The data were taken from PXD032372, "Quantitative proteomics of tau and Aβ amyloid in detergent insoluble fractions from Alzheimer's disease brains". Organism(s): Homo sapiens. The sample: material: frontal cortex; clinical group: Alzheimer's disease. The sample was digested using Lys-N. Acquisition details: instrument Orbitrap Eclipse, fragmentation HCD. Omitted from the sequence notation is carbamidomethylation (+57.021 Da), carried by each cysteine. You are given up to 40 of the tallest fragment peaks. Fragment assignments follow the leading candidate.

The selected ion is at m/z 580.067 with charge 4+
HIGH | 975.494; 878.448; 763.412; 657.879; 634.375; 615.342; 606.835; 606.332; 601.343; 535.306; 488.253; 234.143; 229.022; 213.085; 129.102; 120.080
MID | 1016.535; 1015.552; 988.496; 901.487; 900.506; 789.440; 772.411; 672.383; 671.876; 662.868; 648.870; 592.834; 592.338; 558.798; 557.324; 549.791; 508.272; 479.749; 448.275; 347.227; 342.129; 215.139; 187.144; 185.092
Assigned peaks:
234.143 → y2
347.227 → y3
448.275 → y4
535.306 → y5
634.375 → y6
763.412 → y7
878.448 → y8
975.494 → y9
488.253 → y9++
601.343 → y11++
557.324 → b5
772.411 → b7
900.506 → b8
1015.552 → b9
508.272 → b9++
558.798 → b10++
615.342 → b11++
671.876 → b12++
129.102 → y1-H2O
479.749 → y9-NH3++
592.338 → y11-H2O++
592.834 → y11-NH3++
549.791 → b10-H2O++
606.332 → b11-H2O++
606.835 → b11-NH3++
662.868 → b12-H2O++
185.092 → internal PD-CO
187.144 → internal TL-CO
213.085 → internal PD
215.139 → internal TL
342.129 → internal PDE
672.383 → b12++ isotope
Peptide candidates:
#1 KLSLDNTKDTLLPDEVSTLSK (high)
Modified residues: none
Formula: C100H173N25O37
Calculated mass: 2316.2424 Da
Matched intensity: 84%
Organism: Homo sapiens
Order not shown by the fragments: K1-D5, N6-T7, S20-K21